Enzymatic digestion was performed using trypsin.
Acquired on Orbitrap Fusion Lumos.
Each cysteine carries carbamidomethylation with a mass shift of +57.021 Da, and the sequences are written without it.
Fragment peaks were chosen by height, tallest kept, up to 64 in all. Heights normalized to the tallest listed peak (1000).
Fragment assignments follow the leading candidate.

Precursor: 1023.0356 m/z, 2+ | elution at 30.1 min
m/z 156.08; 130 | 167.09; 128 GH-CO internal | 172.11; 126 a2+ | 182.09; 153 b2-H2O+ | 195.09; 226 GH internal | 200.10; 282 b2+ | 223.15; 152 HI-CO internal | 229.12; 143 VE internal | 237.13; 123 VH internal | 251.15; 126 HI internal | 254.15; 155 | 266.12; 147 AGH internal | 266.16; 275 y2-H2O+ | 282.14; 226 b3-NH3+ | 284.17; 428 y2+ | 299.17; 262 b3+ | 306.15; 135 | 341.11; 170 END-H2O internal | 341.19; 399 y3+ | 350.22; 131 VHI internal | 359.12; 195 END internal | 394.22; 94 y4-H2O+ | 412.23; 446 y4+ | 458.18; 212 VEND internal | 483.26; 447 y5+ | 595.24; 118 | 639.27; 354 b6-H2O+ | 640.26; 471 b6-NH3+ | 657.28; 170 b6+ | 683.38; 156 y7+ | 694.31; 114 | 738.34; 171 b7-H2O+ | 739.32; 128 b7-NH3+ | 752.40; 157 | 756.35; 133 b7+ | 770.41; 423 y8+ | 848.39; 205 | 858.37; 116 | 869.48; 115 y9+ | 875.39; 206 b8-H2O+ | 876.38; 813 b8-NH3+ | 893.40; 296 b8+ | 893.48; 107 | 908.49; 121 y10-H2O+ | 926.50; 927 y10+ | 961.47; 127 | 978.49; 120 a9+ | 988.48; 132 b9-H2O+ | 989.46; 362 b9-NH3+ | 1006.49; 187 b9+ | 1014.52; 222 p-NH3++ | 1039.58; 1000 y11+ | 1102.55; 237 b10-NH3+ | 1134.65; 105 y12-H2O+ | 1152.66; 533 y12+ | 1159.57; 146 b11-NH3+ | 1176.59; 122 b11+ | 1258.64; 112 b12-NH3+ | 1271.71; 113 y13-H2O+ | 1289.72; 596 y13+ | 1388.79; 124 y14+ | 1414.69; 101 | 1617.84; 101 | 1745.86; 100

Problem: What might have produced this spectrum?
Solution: QAVENDVHILGVSSLAAGHK
Confidence: 99%

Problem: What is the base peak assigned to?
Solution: The ion y11+ gives the peak at m/z 1039.58; it corresponds to the last 11 residues (LGVSSLAAGHK), charge 1+.

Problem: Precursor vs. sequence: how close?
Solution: The m/z should be 1023.0424 in theory, so the error is -6.6 ppm.

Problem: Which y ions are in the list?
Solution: y2, y3, y4, y5, y7, y8, y9, y10, y11, y12, y13 and y14.